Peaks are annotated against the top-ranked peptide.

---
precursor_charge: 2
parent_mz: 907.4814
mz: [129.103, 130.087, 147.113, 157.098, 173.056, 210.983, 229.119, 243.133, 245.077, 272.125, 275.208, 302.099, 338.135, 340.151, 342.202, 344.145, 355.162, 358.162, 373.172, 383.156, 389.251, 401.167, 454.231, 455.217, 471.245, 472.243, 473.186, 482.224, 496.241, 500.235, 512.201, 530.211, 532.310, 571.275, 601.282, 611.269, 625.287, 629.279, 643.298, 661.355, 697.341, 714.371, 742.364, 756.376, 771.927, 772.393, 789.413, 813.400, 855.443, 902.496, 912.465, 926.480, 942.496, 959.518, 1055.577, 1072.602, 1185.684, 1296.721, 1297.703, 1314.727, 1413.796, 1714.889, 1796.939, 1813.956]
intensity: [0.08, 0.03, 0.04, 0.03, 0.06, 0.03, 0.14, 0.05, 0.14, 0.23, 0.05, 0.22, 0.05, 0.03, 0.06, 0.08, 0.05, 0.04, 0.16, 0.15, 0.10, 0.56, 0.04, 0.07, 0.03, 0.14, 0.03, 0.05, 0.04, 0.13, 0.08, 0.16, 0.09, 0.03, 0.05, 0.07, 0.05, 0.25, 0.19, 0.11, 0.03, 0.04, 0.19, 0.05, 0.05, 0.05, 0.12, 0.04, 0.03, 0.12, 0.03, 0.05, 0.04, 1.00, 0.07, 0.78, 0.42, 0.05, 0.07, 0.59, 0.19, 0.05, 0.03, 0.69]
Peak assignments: none made
Candidate sequences: unknown
Precursor neutral mass: 1812.948 Da

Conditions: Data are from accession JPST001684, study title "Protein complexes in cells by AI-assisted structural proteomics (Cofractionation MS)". Taxonomy: Bacillus subtilis subsp. subtilis str. 168. Sample details: strain: 168. The proteins had been digested by trypsin. Spectra were acquired on Q Exactive.